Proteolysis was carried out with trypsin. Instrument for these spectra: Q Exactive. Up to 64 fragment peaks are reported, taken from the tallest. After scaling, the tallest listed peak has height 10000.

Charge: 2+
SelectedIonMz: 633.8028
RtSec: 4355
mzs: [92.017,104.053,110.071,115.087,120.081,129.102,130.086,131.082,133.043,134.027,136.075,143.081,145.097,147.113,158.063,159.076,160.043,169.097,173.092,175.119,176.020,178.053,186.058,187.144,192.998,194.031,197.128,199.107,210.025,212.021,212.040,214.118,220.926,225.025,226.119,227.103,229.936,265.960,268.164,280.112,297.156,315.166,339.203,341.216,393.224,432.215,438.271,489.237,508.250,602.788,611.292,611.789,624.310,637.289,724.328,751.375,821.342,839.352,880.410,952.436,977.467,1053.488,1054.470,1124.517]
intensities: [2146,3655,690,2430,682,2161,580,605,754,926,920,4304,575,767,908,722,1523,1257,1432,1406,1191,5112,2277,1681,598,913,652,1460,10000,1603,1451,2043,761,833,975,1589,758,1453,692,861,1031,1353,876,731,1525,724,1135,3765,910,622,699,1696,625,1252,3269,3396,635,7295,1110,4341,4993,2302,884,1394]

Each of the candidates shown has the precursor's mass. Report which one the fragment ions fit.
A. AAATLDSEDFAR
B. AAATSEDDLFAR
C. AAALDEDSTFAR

A, i.e. AAATLDSEDFAR. The b and y ion matches total 12 for A, 8 for B and 6 for C.

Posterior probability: 0.99
Matched peaks: 175.12 is y_1 +R, 393.22 is y_3 +FA, 508.25 is y_4 +D, 637.29 is y_5 +E, 724.33 is y_6 +S, 839.35 is y_7 +D, 952.44 is y_8 +L, 1053.49 is y_9 +T, 1124.52 is y_10 +A, 143.08 is b_2 +AA, 214.12 is b_3 +A, 315.17 is b_4 +T, 821.34 is y_7-H2O, 297.16 is b_4-H2O, 115.09 is a_2, 120.08 is F immonium